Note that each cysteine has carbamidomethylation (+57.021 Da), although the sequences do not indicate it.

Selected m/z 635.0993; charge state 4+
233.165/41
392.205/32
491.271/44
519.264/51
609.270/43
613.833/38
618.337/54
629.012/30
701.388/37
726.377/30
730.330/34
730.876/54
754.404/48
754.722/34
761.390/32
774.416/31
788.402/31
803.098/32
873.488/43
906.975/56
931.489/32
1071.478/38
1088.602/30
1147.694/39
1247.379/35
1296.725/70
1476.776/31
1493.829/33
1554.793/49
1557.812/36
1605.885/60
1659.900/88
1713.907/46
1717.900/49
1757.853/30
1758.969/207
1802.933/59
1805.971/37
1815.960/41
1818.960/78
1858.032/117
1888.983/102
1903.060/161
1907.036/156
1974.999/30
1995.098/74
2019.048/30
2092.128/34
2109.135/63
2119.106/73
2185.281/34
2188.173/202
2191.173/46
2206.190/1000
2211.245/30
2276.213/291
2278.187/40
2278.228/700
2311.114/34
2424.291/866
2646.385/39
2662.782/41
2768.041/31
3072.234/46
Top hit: IFAPNHVVAKSRFWYFVSQLK
Posterior probability: 90%
Next best: -
Modified residues: none
Calculated monoisotopic mass: 2536.3743 Da
Bond coverage: 8 of 20
Source protein: Large ribosomal subunit protein eL20 (Rpl18a, P62717)
Position in protein: 32-52
Protein's organism: Mus musculus
Fragment ions:
1659.900: y13
1758.969: y14
1858.032: y15
1995.098: y16
2109.135: y17
2206.190: y18
2424.291: y20
2278.187: b19
2188.173: y18-H2O
233.165: a2
618.337: int PNHVVA

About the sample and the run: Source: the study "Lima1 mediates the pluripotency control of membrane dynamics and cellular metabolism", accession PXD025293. The sample originates from Mus musculus. The study examines the role of Lima1 in mouse embryos and pluripotent stem cells, including its control by the naive pluripotency circuit and its function in membrane blebbing and mitochondrial energetics. This proteomics dataset identifies potential Lima1 interactors by proximity-dependent biotinylation followed by enrichment of biotinylated peptides. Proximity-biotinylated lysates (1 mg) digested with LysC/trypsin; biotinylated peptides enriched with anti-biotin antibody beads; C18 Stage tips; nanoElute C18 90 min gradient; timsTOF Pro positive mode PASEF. Sample details: treatment: proximity-dependent biotinylation of Lima1 interactors; extract: anti-biotin antibody enrichment of biotinylated peptides. For digestion, trypsin was used. Tandem mass spectra were obtained on timsTOF Pro. Fragment peaks have been charge-reduced to 1+ wherever their charge could be determined.